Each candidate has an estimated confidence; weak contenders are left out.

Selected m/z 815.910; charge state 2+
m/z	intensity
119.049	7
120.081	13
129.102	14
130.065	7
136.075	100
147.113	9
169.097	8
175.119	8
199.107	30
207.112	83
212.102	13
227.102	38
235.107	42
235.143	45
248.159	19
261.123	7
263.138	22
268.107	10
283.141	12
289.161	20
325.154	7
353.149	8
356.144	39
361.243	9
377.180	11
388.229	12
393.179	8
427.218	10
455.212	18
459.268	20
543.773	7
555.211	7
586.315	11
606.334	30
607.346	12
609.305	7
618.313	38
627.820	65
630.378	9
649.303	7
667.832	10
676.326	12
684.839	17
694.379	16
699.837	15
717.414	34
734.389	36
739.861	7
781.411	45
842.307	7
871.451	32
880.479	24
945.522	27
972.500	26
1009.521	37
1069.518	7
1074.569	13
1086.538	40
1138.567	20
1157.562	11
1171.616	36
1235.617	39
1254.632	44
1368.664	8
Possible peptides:
#1 YVNPANTHQFAVGGR [99%]
Mods: none
Molecular formula: C72H107N23O21
Intensity explained: 44%
Source protein: DDB1- and CUL4-associated factor 8 (DCAF8, Q5TAQ9)
Location: 338-352
Precursor neutral mass: 1629.805 Da
Residues the ladder does not order: Y1-V2, P4-A5
Assignments: Imm-F at 120.081, Imm-Y at 136.075, PA internal at 169.097, y1 at 175.119, NP internal at 212.102, a2 at 235.143, b2 at 263.138, NPA internal at 283.141, y3 at 289.161, b3 at 377.180, y4 at 388.229, y5 at 459.268, y10^2+ at 543.773, y6 at 606.334, y12^2+ at 627.820, PANTHQ internal at 649.303, y13-NH3^2+ at 676.326, y13^2+ at 684.839, y7 at 734.389, y8 at 871.451, y9 at 972.500, y10-NH3 at 1069.518, y10 at 1086.538, y12 at 1254.632, y13 at 1368.664

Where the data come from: Material from Homo sapiens was analysed. Dissociation method: HCD.